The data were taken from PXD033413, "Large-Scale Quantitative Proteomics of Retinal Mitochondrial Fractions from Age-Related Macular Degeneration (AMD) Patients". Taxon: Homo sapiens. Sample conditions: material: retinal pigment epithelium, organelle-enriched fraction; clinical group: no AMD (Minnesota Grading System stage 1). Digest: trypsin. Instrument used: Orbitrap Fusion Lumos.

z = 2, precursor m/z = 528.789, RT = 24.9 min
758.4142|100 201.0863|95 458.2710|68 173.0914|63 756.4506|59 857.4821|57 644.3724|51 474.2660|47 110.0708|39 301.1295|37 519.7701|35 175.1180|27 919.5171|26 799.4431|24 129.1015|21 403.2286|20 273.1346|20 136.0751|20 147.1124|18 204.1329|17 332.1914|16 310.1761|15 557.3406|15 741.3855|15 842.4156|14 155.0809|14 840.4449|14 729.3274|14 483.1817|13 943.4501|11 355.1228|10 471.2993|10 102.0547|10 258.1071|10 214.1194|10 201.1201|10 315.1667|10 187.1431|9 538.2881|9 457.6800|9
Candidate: HYWVPAKR [good, 95%]
Formula: C51H73N15O10
Calculated monoisotopic mass: 1055.5665 Da
Explained intensity: 22%
Protein's organism: Homo sapiens
Assigned peaks: 756.4506 is y_6, 110.0708 is imm(H), 301.1295 is b_2, 175.1180 is y_1, 919.5171 is y_7, 273.1346 is a_2, 136.0751 is imm(Y), 471.2993 is y_4